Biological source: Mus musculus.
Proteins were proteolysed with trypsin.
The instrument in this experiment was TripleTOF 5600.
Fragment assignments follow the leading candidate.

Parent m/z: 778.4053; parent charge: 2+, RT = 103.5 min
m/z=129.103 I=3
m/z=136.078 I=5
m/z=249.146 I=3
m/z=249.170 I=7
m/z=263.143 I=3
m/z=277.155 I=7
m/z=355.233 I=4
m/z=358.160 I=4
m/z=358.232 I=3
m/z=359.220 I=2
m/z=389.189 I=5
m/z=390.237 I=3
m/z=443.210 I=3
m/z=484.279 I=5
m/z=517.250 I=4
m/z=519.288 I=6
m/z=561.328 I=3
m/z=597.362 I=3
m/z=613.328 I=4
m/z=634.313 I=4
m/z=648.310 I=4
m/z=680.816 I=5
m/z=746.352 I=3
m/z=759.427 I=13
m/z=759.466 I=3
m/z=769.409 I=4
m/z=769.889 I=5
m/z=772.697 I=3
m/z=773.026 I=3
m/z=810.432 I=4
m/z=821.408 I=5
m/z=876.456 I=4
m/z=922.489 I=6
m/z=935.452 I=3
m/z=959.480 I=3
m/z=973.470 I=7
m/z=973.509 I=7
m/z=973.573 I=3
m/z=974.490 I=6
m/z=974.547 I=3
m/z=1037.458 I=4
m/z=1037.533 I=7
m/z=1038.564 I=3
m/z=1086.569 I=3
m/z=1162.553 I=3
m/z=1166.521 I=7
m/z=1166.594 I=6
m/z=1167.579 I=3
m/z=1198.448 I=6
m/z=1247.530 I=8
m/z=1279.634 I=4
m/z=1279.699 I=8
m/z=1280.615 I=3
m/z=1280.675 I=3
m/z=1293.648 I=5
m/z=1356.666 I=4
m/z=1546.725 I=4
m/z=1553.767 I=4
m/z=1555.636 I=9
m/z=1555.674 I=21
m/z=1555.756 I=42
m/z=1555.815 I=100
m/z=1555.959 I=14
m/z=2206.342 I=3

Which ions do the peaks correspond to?
129.103,y1-H2O
136.078,Imm-Y
249.170,a2
277.155,b2
390.237,b3
519.288,b4
561.328,y5
634.313,b5
759.427,y7
769.409,prec-H2O²⁺
769.889,prec-NH3²⁺
922.489,y8
1037.533,y9
1166.594,y10
1167.579,y10 iso1
1279.634,y11
1555.815,prec

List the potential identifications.
YLLEDYPTESVVK
Certainty: almost certain, 99%

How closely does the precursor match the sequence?
With a calculated m/z of 778.3981, the error comes to +9.2 ppm.

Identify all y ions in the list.
y5, y7, y8, y9, y10 and y11.